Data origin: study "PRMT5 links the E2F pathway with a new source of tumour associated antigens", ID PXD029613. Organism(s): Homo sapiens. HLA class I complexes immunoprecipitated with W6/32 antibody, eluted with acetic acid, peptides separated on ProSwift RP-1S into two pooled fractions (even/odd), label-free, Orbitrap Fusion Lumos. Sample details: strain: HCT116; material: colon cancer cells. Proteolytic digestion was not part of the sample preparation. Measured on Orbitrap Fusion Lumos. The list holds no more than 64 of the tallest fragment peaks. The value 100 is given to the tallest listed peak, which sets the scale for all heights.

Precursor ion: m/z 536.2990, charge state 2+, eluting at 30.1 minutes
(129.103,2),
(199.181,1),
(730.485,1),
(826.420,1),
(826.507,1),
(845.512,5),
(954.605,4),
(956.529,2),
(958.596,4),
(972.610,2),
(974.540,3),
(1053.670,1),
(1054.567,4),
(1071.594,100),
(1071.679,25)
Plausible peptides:
1. REQSSRVLP: low
Precursor neutral mass: 1070.583 Da
Annotated peaks: b7-NH3 at 826.42, b8 at 956.53, parent at 1071.59
Probable co-eluting peptide: ILDKKVEKV [z=2] - y6 at 730.49, b7 at 826.51, y7 at 845.51, b8 at 954.61, y8 at 958.60